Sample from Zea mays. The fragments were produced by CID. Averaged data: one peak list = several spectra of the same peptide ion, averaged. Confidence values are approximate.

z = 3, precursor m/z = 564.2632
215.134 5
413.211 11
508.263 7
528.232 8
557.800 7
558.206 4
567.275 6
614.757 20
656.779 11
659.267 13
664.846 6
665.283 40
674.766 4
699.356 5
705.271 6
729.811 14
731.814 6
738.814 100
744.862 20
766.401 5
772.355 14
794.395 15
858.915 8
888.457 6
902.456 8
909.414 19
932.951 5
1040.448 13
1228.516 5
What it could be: {"TLFTGMMHLMDHEK": 0.99}
PTMs: none
Chemical formula: C73H115N19O21S3
Calculated monoisotopic mass: 1689.7677 Da
Share of listed intensity explained: 70%
Bond coverage: 9 of 13
Stretches of unproven order: T1-L2, G5-M6, H12-K14
Peaks accounted for:
738.814 → y12++
665.283 → y11++
614.757 → y10++
909.414 → y7
729.811 → y12-H2O++
772.355 → y6
1040.448 → y8
659.267 → y5
656.779 → y11-NH3++
413.211 → y3
528.232 → y4
1228.516 → y10
215.134 → b2